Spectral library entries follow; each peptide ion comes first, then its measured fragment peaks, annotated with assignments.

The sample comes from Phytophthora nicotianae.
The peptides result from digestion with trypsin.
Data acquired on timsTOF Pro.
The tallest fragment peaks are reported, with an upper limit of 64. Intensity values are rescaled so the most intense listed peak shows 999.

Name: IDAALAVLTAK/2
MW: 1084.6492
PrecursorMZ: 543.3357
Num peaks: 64
229.122 54 b2+
258.117 18
282.196 25
300.158 133 b3+
310.181 21
314.173 105
319.199 40 y3+
332.166 30
342.211 24
371.195 83 b4+
381.215 35
383.250 27
385.263 18
399.245 18
413.248 60
415.261 20 y4-NH3+
426.253 46
432.284 141 y4+
439.274 25
441.276 29
442.224 75
452.276 41
456.285 17 a5+
460.253 37
478.267 499
480.323 24
484.279 27 b5+
494.334 19
513.327 20
516.285 17
525.289 23
531.348 185 y5+
534.324 26 prec-H2O++
539.339 24
541.303 50
549.307 411
583.347 29
602.391 584 y6+
611.377 24
612.326 18
622.397 40
627.381 17
640.394 19
654.384 18 b7+
655.379 19
657.358 19
662.390 340
662.558 18
709.401 61
715.472 601 y7+
743.394 22
755.431 19
759.431 21
768.524 25
775.474 205
786.513 519 y8+
839.543 17 y9-H2O+
857.547 851 y9+
872.482 77
890.501 999
954.565 31 y10-H2O+
972.578 832 y10+
989.574 159
999.570 17
Estimated probability: 99%

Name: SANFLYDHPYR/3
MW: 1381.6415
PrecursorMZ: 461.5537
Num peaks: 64
188.076 79
217.103 97
275.960 54
286.662 96
299.188 96
309.402 77
318.180 55
321.159 145 y2-NH3+
368.667 157
385.563 65
388.163 121
389.520 92
392.212 64
397.517 77
401.221 60
402.106 62
425.691 104 y6++
426.212 95
435.252 366
436.116 125
437.049 92
437.234 52
474.202 75
482.238 292 y7++
500.363 64
541.282 73
572.296 443 y4+
573.772 55
577.281 55
583.797 93
588.377 130
596.283 60
613.298 75
618.329 120
627.299 55
630.837 64
636.262 75
642.085 79
647.326 172
649.314 153
654.406 54
672.266 64
686.342 58
687.324 351 y5+
701.311 96
718.355 92
730.430 63
775.289 82
778.306 72
804.224 202
808.364 63
834.385 127
850.394 833 y6+
861.374 63
869.403 53
961.569 55
963.466 316 y7+
973.466 74
1076.513 79
1110.542 999 y8+
1122.541 53
1207.552 484 y9-NH3+
1224.584 622 y9+
1278.626 144
Estimated probability: 99%

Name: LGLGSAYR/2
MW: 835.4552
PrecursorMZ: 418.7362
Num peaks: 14
321.154 18 y2-NH3+
338.191 15
409.224 53 y3+
496.254 140 y4+
535.266 27 y5-H2O+
536.248 40 y5-NH3+
553.177 10
553.274 791 y5+
648.356 23 y6-H2O+
649.338 18 y6-NH3+
666.357 335 y6+
688.327 13
705.372 38 y7-H2O+
723.382 999 y7+
Estimated probability: 99%

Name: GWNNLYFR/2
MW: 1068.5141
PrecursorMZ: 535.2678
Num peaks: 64
244.110 14 b2+
322.190 40 y2+
342.179 19 int NNL
358.151 27 b3+
421.261 17
431.221 15
468.230 15 y3-NH3+
481.724 14
485.253 229 y3+
495.228 31
512.254 14
523.236 12
526.752 25 prec-NH3++
527.249 45
550.295 64
551.225 39
557.300 24
559.317 35
568.260 13 b5-NH3+
582.315 21
585.288 13 b5+
598.337 184 y4+
655.356 23
659.374 17
673.351 12
678.349 25
685.286 13
691.377 18
696.355 18
702.316 12
712.380 255 y5+
713.365 482
722.392 12
723.356 21
729.406 63
735.346 20
738.374 18
740.419 15
743.440 12
752.377 15
756.405 82
768.371 12
774.419 22
792.368 39
809.393 190 y6-NH3+
826.424 999 y6+
828.432 15
836.424 24
837.393 100
838.543 20
844.483 15
849.393 50
855.405 12
859.472 22
923.442 16
938.455 13
972.569 15
975.481 20
978.434 34
995.482 49 y7-NH3+
1034.534 38
1070.589 33
1246.628 17
1463.646 27
Estimated probability: 99%